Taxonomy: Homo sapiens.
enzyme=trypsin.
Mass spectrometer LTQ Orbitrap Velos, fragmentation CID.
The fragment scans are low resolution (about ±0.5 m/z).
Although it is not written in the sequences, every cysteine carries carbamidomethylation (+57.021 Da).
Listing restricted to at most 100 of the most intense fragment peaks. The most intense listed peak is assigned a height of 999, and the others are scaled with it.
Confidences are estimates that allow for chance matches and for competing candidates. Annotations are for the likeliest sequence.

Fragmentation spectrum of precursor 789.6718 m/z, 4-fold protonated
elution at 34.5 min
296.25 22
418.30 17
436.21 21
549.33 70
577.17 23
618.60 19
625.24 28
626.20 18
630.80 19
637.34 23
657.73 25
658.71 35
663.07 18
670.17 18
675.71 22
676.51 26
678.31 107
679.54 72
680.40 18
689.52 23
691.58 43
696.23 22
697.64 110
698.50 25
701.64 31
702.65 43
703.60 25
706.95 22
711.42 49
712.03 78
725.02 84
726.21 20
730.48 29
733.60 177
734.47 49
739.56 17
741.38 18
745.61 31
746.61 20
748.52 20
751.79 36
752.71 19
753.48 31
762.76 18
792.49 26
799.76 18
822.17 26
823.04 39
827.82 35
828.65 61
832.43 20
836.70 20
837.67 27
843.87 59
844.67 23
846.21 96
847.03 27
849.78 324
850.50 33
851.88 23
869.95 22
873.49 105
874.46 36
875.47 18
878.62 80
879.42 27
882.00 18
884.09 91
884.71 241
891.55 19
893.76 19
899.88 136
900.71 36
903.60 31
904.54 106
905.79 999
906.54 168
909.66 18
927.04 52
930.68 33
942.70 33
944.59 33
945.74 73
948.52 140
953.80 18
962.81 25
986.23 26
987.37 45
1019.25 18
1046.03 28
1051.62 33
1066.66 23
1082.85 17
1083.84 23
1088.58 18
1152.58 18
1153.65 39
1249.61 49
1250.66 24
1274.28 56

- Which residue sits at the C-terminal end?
  It is arginine (R).

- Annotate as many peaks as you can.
  y3 436.21; y4 549.33; y5 678.31; y7 904.54; y8 1051.62; y12^2 733.60; y15^2 903.60; y17^3 697.64; y21^3 849.78; y23^3 905.79; y24^3 948.52; b10 1066.66; b15^2 846.21; b17^2 945.74; b3-18 296.25; y23-18^3 or y23-17^3 899.88

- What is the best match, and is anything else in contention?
  1. VTIKPAPETEKRPQDAKNTM(+15.99)ILEICTR (99%)

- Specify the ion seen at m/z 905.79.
  The peak at m/z 905.79 comes from y23^3, that is, the last 23 residues (PAPETEKRPQDAKNTMILEICTR), charge 3+.

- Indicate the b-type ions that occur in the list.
  b10, b15 and b17.